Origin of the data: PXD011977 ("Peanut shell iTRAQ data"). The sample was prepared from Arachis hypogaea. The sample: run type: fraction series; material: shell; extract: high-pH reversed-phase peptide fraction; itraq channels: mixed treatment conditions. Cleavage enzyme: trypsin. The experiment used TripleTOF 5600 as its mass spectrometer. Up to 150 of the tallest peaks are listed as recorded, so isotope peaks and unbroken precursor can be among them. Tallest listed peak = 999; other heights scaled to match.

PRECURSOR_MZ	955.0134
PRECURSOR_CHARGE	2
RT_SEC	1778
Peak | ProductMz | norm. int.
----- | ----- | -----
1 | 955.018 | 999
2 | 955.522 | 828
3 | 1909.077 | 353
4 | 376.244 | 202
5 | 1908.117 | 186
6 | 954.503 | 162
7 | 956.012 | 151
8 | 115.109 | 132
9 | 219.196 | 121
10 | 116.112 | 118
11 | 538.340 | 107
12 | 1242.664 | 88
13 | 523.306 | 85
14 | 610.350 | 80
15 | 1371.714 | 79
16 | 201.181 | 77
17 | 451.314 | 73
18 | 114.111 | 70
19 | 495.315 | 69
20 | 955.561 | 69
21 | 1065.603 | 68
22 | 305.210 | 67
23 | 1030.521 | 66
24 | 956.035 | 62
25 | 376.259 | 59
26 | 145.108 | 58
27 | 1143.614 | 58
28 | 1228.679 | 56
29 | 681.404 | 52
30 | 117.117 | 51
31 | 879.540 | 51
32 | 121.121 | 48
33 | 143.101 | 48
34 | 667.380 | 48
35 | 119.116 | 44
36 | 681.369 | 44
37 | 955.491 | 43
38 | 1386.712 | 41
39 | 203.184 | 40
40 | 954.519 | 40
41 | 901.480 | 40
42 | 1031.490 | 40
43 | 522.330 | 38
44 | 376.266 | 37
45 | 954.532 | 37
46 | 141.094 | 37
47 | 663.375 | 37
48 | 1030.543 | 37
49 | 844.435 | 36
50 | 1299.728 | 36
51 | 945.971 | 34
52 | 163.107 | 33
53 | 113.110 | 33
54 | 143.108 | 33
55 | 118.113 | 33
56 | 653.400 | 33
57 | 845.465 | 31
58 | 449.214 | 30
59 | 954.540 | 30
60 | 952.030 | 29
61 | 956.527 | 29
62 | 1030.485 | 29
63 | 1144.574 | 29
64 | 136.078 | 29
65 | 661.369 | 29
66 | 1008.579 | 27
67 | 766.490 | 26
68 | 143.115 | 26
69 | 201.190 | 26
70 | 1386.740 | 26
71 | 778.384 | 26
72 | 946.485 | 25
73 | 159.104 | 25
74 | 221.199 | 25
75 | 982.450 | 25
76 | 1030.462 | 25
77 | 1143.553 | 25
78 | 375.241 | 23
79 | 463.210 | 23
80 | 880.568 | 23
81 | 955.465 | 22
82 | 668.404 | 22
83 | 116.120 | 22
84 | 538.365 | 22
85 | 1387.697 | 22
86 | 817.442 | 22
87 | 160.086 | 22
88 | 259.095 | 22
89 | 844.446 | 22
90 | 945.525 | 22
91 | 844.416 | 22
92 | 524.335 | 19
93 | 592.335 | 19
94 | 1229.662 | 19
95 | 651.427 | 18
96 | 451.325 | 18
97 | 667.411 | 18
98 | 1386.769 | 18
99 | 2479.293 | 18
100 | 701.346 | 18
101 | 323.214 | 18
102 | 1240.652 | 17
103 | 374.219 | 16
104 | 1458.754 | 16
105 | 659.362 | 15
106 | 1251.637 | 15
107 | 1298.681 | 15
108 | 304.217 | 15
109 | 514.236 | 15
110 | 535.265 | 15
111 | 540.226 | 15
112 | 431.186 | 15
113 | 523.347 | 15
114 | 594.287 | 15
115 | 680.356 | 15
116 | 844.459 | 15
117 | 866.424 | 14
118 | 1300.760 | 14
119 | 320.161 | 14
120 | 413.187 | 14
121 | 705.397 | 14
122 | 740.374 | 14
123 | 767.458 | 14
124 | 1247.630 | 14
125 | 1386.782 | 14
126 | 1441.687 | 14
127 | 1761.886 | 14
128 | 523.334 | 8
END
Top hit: [iTRAQ8plex]-AFSAYGEIVESK[iTRAQ8plex]
Estimated probability: 0.99
Mods: an iTRAQ 8-plex tag on the N-terminus and an iTRAQ 8-plex tag on K12 | Elemental formula: C73[13C]14H137N19[15N]2O26 | Mass error: -17.4 ppm | Intensity explained: 59% | Stretches of unproven order: none
Assignments: precursor++ (955.018), precursor++ isotope (955.522), b1 (376.244), precursor++ 2nd isotope (956.012), tag reporter (115.109), tag reporter (116.112), y2 (538.340), b9 (1242.664), b2 (523.306), b3 (610.350), b10 (1371.714), y1 (451.314), tag reporter (114.111), a2 (495.315), y7 (1065.603), tag ion (305.210), b7 (1030.521), precursor++ 2nd isotope (956.035), b8 (1143.614), y8 (1228.679), b4 (681.404), tag reporter (117.117), y5 (879.540), tag reporter (121.121), y3 (667.380), tag reporter (119.116), b6 (901.480), b4-H2O (663.375), y9 (1299.728), tag reporter (113.110), tag reporter (118.113), a4 (653.400), precursor++ 3rd isotope (956.527), imm Y (136.078), y6 (1008.579), y4 (766.490), y10 (1386.740), precursor-NH3++ (946.485), tag reporter (116.120), b5 (844.446), b3-H2O (592.335), y8 isotope (1229.662), b11 (1458.754)